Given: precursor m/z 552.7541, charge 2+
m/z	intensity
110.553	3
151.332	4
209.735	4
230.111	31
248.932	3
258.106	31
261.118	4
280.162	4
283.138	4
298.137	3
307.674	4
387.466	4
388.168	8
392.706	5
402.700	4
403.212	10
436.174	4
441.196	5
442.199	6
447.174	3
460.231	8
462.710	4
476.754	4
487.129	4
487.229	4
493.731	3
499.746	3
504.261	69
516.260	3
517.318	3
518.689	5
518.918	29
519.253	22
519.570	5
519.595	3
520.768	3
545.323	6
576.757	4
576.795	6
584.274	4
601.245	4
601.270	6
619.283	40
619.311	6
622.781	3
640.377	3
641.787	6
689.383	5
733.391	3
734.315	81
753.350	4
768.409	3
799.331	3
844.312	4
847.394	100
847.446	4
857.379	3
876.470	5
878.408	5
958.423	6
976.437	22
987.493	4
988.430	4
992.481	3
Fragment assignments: 403.212 (y3); 504.261 (y4); 619.283 (y5); 734.315 (y6); 847.394 (y7); 976.437 (y8); 258.106 (b2); 601.245 (b5); 799.331 (b7); 487.229 (y4-NH3); 601.270 (y5-H2O); 958.423 (y8-H2O); 230.111 (a2)
Call: (cam)-AELDDTPMR (90%)
Calculated mass: 1103.4917 Da | Error: +1.7 ppm | Share of listed intensity explained: 61% | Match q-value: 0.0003 | Protein's organism: Homo sapiens | Neutral mass: 1103.494 Da | Order not fixed by the main ion series: M8-R9

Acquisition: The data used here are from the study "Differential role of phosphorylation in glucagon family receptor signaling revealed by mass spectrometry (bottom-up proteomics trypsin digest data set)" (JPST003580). Material from Homo sapiens was analysed. Protein digestion was performed with trypsin.